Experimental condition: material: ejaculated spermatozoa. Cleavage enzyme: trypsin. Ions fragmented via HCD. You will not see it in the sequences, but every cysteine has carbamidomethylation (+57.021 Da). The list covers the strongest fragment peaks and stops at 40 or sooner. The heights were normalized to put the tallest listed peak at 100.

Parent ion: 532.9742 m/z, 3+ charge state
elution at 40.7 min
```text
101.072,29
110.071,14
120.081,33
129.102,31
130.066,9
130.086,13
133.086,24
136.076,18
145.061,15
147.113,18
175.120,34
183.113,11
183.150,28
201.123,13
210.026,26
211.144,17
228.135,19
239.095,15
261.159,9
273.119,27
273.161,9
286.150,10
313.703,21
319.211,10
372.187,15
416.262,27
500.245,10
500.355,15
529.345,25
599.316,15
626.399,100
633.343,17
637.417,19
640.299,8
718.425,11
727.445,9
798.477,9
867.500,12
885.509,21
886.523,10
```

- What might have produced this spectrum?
  SGQVQVLSATPLLQR
Probability: 0.99

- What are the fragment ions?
  - y1, 175.120
- y3, 416.262
- y4, 529.345
- y5, 626.399
- y5 2+, 313.703
- y6, 727.445
- y7, 798.477
- y8, 885.509
- b2, 145.061
- b3, 273.119
- b4, 372.187
- b5, 500.245
- b6, 599.316
- y2-NH3, 286.150
- y8-H2O, 867.500
- y13-NH3 2+, 718.425
- int LS-H2O, 183.113
- int PL-CO, 183.150
- int LS, 201.123
- int PL, 211.144
- int QV, 228.135
- imm(Q), 101.072

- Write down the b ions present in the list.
  b2, b3, b4, b5 and b6.